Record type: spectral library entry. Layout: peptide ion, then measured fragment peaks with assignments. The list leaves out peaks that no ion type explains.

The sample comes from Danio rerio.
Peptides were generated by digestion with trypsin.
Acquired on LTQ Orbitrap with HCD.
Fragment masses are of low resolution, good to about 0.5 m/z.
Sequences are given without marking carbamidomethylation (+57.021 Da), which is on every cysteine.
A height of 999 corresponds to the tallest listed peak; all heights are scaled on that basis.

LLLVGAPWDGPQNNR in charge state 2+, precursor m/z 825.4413
157.12;117(y1-H2O) 175.04;87(y1) 199.09;360(a2) 227.07;554(b2) 340.11;313(b3)
468.34;142(a5) 567.14;79(b6) 611.26;141(y5-NH3) 628.38;99(y5) 685.35;999(y6)
686.17;211(y6 M+1) 800.55;258(y7) 965.58;93(b9) 1083.55;844(y9) 1084.50;562(y9 M+1)
1154.55;104(y10) 1211.64;572(y11) 1212.49;294(y11 M+1) 1310.77;97(y12) 1423.85;129(y13)
How sure: very strong

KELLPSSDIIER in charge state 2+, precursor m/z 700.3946
157.05;52(y1-H2O) 174.98;105(y1) 230.08;62(a2) 240.00;130(b2-H2O) 257.94;187(b2)
353.07;129(b3-H2O) 369.21;104(b7-H2O(2+)) 371.23;172(b3) 456.38;87(a4) 484.21;175(b4)
530.27;99(y4) 645.41;58(y5) 819.60;87(y7) 898.46;56(y8-H2O) 916.43;999(y8)
917.47;107(y8 M+1) 1029.62;117(y9) 1078.58;13(b10-H2O) 1142.60;104(y10) 1143.76;29(y10 M+1)
1253.62;27(y11-H2O) 1271.73;247(y11)
How sure: very strong

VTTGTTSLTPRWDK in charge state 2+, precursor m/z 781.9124
173.05;656(a2) 183.08;901(b2-H2O) 201.10;322(b2) 284.18;267(b3-H2O) 448.15;215(y3)
682.32;354(y12(2+)) 684.44;163(y5-NH3) 701.34;842(y5) 702.28;242(y5 M+1) 802.48;999(y6)
915.48;511(y7) 1002.58;807(y8) 1003.62;533(y8 M+1) 1086.64;196(y9-NH3) 1103.67;490(y9)
1186.72;161(y10-H2O) 1204.77;256(y10) 1261.72;718(y11) 1262.57;382(y11 M+1) 1362.80;476(y12)
How sure: very strong

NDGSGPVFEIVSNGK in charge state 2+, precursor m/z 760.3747
202.07;417(a2) 230.02;900(b2) 287.23;456(b3) 405.24;999(y4) 406.13;320(y4 M+1)
504.25;346(y5) 617.60;450(y6 or y12(2+)) 746.25;322(y7) 893.53;452(y8) 894.54;299(y8 M+1)
992.52;224(y9) 1089.75;312(y10) 1146.71;382(y11) 1233.71;188(y12) 1290.74;293(y13)
How sure: very strong

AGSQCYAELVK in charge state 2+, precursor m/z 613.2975
129.17;361(b2) 147.12;404(y1) 216.05;288(b3) 246.19;259(y2) 326.11;161(b4-H2O)
488.38;155(y4) 559.43;377(y5) 604.33;185(precursor-H2O(2+)) 722.32;521(y6) 723.37;191(y6 M+1)
865.35;77(y7-NH3) 882.50;999(y7) 883.47;316(y7 M+1) 962.44;72(b9-H2O) 963.43;98(b9-NH3)
980.27;73(b9) 1010.34;166(y8) 1011.34;82(y8 M+1) 1097.65;63(y9) 1098.55;50(y9 M+1)
1154.33;52(y10) 1155.34;29(y10 M+1)
How sure: very strong

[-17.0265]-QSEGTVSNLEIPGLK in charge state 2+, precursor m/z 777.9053
129.12;53(y1-H2O) 147.19;37(y1) 260.13;36(y2) 317.33;57(y3) 328.15;39(b3)
367.21;38(b4-H2O) 396.30;42(y4-H2O) 414.28;999(y4) 415.24;131(y4 M+1) 468.12;500(b5-H2O)
486.17;176(b5) 527.32;90(y5) 567.16;185(b6-H2O) 585.12;74(b6) 614.32;56(y12(2+))
654.35;67(b7-H2O) 656.46;121(y6) 672.46;34(b7) 883.49;101(y8) 884.58;50(y8 M+1)
899.45;118(b9) 970.50;402(y9) 971.51;195(y9 M+1) 1011.44;34(b10-NH3) 1069.56;178(y10)
1070.52;38(y10 M+1)
How sure: very strong